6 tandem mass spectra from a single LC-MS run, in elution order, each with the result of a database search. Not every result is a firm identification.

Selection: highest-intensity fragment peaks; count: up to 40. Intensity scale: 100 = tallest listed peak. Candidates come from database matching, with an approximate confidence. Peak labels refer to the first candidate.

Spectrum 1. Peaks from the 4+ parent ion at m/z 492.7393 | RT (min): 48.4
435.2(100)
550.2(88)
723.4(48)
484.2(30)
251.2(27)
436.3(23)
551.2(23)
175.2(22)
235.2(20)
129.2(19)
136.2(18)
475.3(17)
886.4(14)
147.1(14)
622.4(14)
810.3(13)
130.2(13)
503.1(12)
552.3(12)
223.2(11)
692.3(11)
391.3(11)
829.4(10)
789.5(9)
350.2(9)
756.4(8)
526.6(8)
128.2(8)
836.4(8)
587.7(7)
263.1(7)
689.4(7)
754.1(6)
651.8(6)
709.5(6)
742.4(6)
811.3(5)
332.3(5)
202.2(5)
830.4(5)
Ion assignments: 147.1: y(1) +K | 391.3: y(3) +PF | 692.3: y(6) +DDA | 829.4: y(7) +H | 587.7: y(10)++ +DMV | 651.8: y(11)++ +K | 435.2: y(11)+++ | 810.3: y(14)++ +SN(deam)N | 251.2: b(2) +HL | 350.2: b(3) +V | 754.1: b(13)++ | 503.1: b(13)+++ | 789.5: b(14)++ +A | 526.6: b(14)+++ | 129.2: y(1)-H2O | 332.3: b(3)-H2O | 223.2: a(2) | 830.4: y(7) iso1
Best candidate: HLVSN(deam)NKDMVHDDAPFK (confidence 0.45); else HLVSNN(deam)KDMVHDDAPFK (confidence 0.45)
Localization is not certain.

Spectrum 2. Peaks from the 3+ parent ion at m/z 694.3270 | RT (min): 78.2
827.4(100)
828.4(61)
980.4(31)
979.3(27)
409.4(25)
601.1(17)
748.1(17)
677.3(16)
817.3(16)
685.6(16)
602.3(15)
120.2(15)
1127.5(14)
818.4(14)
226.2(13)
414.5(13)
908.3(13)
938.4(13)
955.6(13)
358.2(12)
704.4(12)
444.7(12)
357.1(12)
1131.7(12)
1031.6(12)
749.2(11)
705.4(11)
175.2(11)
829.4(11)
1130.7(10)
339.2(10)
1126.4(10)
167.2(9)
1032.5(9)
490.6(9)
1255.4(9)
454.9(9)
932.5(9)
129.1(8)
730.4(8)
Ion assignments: 175.2: y(1) +R | 730.4: y(6) | 827.4: y(7) +P | 414.5: y(7)++ | 955.6: y(8) +Q | 358.2: b(2) +H(cam)Y | 601.1: b(4) +NE | 748.1: b(5) +F | 908.3: b(6) +C(cam) | 979.3: b(7) +A | 1126.4: b(8) +F | 938.4: y(8)-NH3 | 454.9: b(6)++ or b(3)-NH3 | 120.2: immonium F | 828.4: y(7) iso1
Best candidate: H(cam)YNEFC(cam)AFQPQIQSVR (confidence 0.45); else (cam)-HYNEFC(cam)AFQPQIQSVR (confidence 0.25)
Localization is not certain.

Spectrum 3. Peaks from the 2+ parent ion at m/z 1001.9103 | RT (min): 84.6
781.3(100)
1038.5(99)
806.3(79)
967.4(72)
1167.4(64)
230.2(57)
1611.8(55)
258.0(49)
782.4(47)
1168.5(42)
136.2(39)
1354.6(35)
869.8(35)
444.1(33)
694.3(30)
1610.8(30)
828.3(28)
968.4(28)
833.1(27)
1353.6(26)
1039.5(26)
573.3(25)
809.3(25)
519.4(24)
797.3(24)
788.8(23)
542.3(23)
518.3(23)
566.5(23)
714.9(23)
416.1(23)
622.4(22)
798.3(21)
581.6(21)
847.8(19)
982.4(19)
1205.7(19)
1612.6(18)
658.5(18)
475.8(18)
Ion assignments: 694.3: y(6) | 781.3: y(7) +S | 967.4: y(8) +W | 1038.5: y(9) +A | 1167.4: y(10) +E | 1353.6: y(11) +W | 1610.8: y(13) +PC(cam) | 806.3: y(13)++ | 230.2: b(2) +(cam)-GD | 622.4: a(5) | 136.2: immonium Y | 782.4: y(7) iso1 | 968.4: y(8) iso1 | 1039.5: y(9) iso1 | 1168.5: y(10) iso1
Best candidate: (cam)-GDYPC(cam)WEAWSGNNAYR (confidence 0.55); else GD(cam)YPC(cam)WEAWSGNNAYR (confidence 0.15)
Localization is not certain.

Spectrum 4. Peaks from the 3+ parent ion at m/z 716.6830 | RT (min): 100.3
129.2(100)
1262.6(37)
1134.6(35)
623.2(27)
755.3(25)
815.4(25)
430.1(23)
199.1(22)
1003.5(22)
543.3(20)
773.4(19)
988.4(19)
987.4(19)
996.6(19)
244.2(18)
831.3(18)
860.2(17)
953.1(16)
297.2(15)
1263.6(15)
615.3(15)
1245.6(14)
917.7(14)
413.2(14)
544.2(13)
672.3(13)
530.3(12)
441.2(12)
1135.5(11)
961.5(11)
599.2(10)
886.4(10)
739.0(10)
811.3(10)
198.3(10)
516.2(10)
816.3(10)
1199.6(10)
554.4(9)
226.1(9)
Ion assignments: 413.2: y(3) +HEK | 615.3: y(5) +AM | 815.4: y(7) +SL | 987.4: y(9) +TA | 1134.6: y(10) +M(ox) | 739.0: y(13)++ +TIQ | 860.2: y(15)++ +LE | 917.7: y(16)++ +D | 953.1: y(17)++ +A | 996.6: y(18)++ +S | 244.2: b(2) +(cam)-VS | 430.1: b(4) +AD | 543.3: b(5) +L | 672.3: b(6) +E | 773.4: b(7) +T | 226.1: b(2)-H2O | 297.2: b(3)-H2O | 755.3: b(7)-H2O | 129.2: a(1) or y(1)-H2O | 886.4: y(8) or b(8) | 1245.6: y(11)-NH3 or b(11)-NH3 | 1262.6: y(11) or b(11) | 816.3: y(7) iso1 | 1135.5: y(10) iso1
Best candidate: (cam)-VSADLETIQM(ox)TASLAMHEK (confidence 0.70)

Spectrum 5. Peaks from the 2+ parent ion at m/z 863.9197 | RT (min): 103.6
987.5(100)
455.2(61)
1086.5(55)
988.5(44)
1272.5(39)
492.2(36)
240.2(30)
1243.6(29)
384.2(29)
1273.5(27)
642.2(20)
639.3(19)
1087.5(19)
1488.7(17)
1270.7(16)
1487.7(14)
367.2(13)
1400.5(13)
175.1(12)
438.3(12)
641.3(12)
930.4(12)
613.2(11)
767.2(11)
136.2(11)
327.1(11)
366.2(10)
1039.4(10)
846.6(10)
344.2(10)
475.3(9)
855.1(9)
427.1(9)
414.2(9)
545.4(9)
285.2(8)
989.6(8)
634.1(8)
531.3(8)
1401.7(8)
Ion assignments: 175.1: y(1) +R | 492.2: y(4) +PGY | 639.3: y(5) +F | 930.4: y(7) +YQ | 987.5: y(8) +G | 1086.5: y(9) +V | 1272.5: y(10) +W | 1400.5: y(12) +GA | 1487.7: y(13) +S | 240.2: b(2) +(+26)-VN | 327.1: b(3) +S | 384.2: b(4) +G | 455.2: b(5) +A | 641.3: b(6) +W | 475.3: y(4)-NH3 | 366.2: b(4)-H2O | 367.2: b(4)-NH3 | 438.3: b(5)-NH3 | 613.2: a(6) | 855.1: p-H2O++ | 136.2: immonium Y | 988.5: y(8) iso1 | 1087.5: y(9) iso1 | 1273.5: y(10) iso1 | 1401.7: y(12) iso1
Best candidate: (+26)-VNSGAWVGYQFPGYR (confidence 0.85)
Calculated mass: 1725.8263 Da
Precursor mass error: -0.9 ppm
Bonds covered: 10 of 14

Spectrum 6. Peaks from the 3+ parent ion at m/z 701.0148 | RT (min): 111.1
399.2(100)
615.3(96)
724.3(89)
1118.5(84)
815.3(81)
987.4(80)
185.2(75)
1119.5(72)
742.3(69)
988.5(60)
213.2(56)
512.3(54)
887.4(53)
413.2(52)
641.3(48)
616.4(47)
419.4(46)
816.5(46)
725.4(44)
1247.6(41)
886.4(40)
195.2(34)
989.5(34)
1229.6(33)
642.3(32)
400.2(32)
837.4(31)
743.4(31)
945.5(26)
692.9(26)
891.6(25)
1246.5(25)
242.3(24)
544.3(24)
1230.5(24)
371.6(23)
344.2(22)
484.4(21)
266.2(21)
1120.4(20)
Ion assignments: 413.2: y(3) +HEK | 544.3: y(4) +M | 615.3: y(5) +A | 815.3: y(7) +SL | 886.4: y(8) +A | 987.4: y(9) +T | 1118.5: y(10) +M | 1246.5: y(11) +Q | 213.2: b(2) +(+26)-VS | 399.2: b(4) +AD | 512.3: b(5) +L | 641.3: b(6) +E | 742.3: b(7) +T | 266.2: b(3)-H2O | 724.3: b(7)-H2O | 837.4: b(8)-H2O | 185.2: a(2) | 484.4: a(5) | 400.2: b(4) iso1 | 616.4: y(5) iso1 | 725.4: b(7)-H2O iso1 | 743.4: b(7) iso1 | 816.5: y(7) iso1 | 1119.5: y(10) iso1
Best candidate: (+26)-VSADLETIQMTASLAMHEK (confidence 0.90)
Calculated mass: 2100.0231 Da
Precursor mass error: -0.3 ppm
Bonds covered: 13 of 18

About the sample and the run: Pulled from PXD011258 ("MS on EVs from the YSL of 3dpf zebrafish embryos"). The sample was taken from Danio rerio. The sample: material: extracellular vesicles. For digestion, trypsin was used. Precursors were fragmented using HCD; instrument: LTQ Orbitrap. Low-resolution MS/MS; allow 0.5 m/z on fragment masses.